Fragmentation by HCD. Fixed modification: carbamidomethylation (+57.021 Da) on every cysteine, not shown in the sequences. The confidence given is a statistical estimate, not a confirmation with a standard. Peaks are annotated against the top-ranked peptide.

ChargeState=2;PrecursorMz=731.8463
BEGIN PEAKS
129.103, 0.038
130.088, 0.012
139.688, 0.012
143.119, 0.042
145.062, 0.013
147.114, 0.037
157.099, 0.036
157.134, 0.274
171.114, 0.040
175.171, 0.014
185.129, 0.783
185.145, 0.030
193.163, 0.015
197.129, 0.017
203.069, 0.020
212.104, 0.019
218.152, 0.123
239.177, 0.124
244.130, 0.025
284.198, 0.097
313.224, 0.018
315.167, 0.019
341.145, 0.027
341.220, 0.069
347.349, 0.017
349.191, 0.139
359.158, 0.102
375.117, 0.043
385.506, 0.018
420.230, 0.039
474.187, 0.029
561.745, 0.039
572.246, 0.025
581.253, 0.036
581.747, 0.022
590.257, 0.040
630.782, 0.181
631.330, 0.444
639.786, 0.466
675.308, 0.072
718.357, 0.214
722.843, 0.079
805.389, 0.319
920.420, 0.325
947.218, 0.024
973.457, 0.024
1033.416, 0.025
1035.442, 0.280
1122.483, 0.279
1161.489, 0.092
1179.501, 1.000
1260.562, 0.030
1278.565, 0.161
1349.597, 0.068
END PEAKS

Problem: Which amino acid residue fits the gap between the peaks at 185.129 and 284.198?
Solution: Measured gap 99.069 versus residue mass 99.068: a match to valine (V).

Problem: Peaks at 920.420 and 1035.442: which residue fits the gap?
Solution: The residue matching the gap of 115.022 is aspartate (D), residue mass 115.027.

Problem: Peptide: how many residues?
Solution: 15 residues in total.

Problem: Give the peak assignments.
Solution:
- y1-H2O+, 129.10
- y1-NH3+, 130.09
- internal AV-CO, 143.12
- internal GS, 145.06
- y1+, 147.11
- internal VG, 157.10
- a2+, 157.13
- internal AV, 171.11
- b2+, 185.13
- internal SD, 203.07
- internal PN, 212.10
- y2+, 218.15
- internal VGS, 244.13
- b3+, 284.20
- a4+, 313.22
- internal AVGS, 315.17
- b4+, 341.22
- y3+, 349.19
- internal VGSD, 359.16
- internal GSDD, 375.12
- y4+, 420.23
- y11++, 561.75
- y12-H2O++, 581.25
- y12-NH3++, 581.75
- y12++, 590.26
- y13-H2O++, 630.78
- y6+, 631.33
- y13++, 639.79
- y14++, 675.31
- y7+, 718.36
- precursor-H2O++, 722.84
- y8+, 805.39
- y9+, 920.42
- y10+, 1035.44
- y11+, 1122.48
- y12-H2O+, 1161.49
- y12+, 1179.50
- y13-H2O+, 1260.56
- y13+, 1278.57
- y14+, 1349.60

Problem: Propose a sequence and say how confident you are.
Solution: IAVGSDDSSPNAMAK, 99%

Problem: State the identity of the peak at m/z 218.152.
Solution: m/z 218.152 is identified as y2+, representing the last 2 residues (AK), charge 1+.

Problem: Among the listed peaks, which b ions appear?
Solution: b2, b3 and b4.